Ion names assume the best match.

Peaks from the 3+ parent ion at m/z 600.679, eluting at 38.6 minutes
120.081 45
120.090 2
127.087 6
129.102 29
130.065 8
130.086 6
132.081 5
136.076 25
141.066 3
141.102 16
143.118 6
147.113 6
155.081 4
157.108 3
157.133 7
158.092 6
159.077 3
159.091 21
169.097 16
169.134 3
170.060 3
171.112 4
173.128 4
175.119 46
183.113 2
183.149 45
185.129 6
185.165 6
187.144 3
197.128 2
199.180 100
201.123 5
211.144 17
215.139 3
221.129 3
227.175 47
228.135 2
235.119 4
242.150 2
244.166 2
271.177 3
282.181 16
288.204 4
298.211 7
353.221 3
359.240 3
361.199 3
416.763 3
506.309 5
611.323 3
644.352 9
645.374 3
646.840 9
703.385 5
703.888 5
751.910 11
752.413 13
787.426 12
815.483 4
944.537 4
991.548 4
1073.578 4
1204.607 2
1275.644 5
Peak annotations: y1 +R 175.119, y2 +I 288.204, y3 +A 359.240, y4 +F 506.309, y7(2+) +GLR 416.763, y10(2+) +MEE 611.323, y11(2+) +A 646.840, y12(2+) +I 703.385, y13(2+) +P 751.910, y14(2+) +A 787.426, b2 +LI 227.175, b3 +A 298.211, y1-18 157.108, y1-17 158.092, y2-17 271.177, y5-17 645.374, y7-17 815.483, y8-17 944.537, y9-17 1073.578, y10-17 1204.607, y11-17 1275.644, a2 199.180, internal AP-28 141.102, internal GL-28 143.118, internal IA-28 157.133, internal AP 169.097, internal GL 171.112, internal PI-28 183.149, internal IA 185.129, internal PI 211.144, internal IAP 282.181, internal APIA 353.221, immonium F 120.081, y12(2+) 13C 703.888, y13(2+) 13C 752.413
Putative peptide: LIAPIAMEEGLRFAIR [firm, 99%]
PTMs: none | Calculated mass: 1799.0128 Da | Intensity explained: 73% | Bond coverage: 10 of 15 | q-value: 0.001 | Order taken from the database: M7-E9, G10-R12

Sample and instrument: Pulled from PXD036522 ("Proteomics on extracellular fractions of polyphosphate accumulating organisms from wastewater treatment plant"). An enrichment culture of polyphosphate accumulating organisms (dominated by Ca. Accumulibacter and Dechloromonas) was grown in an anaerobic-aerobic sequencing batch reactor simulating enhanced biological phosphate removal. The carbon source was switched to uniformly 13C-labelled acetate for 32 cycles (8 days), and biomass was sampled at the end of aerobic phases to follow 13C incorporation into extracellular polymeric substance proteins and estimate protein turnover. Recorded for this sample: organism: polyphosphate accumulating organism enrichment (Ca. Accumulibacter, Dechloromonas); material: extracellular polymeric substances of enrichment biomass; treatment: 13C-acetate labelling; medium: mineral medium with acetate and yeast extract; setting: anaerobic-aerobic sequencing batch reactor, end of aerobic phase; extract: alkaline EPS extraction (0.1 M NaOH, 80 °C). Digestion was done with trypsin. Tandem mass spectra were obtained on Q Exactive by means of HCD fragmentation.